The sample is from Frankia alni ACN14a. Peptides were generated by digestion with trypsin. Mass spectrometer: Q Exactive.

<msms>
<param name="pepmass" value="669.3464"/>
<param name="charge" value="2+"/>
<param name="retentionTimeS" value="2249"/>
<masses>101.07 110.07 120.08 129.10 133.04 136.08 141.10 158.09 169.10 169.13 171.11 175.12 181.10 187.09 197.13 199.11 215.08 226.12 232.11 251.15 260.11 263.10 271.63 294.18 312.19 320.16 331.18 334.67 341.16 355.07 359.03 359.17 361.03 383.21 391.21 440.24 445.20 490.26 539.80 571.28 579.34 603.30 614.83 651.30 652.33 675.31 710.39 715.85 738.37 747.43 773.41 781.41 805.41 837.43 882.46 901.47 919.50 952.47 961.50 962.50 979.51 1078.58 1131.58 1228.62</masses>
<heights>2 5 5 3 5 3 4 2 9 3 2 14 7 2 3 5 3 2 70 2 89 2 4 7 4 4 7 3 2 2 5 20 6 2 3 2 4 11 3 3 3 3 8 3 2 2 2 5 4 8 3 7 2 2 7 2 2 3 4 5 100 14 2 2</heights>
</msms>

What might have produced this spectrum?
C[Carbamidomethyl]VVPTLPMGAHR
ID confidence: 0.99

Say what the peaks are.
{"immonium H": 110.07, "a1": 133.04, "y1-17": 158.09, "internal-VP-28": 169.13, "internal-PT-28": 171.11, "y1": 175.12, "internal-PT-18": 181.10, "internal-VP": 197.13, "internal-PT": 199.11, "a2": 232.11, "b2": 260.11, "internal-PTL-18": 294.18, "internal-PTL": 312.19, "a3": 331.18, "y6^2": 334.67, "b3-18": 341.16, "b3": 359.17, "y7^2": 391.21, "y4": 440.24, "y9^2": 490.26, "y10^2": 539.80, "y6-17": 651.30, "y7": 781.41, "y8": 882.46, "y9-18": 961.50, "y9-17": 962.50, "y9": 979.51, "y10": 1078.58}

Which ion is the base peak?
The signal at m/z 979.51 corresponds to y9, namely the last 9 residues (PTLPMGAHR), charge 1+.

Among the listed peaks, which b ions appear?
b2 and b3.

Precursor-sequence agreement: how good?
The expected m/z is 669.3445, making the error +2.9 ppm.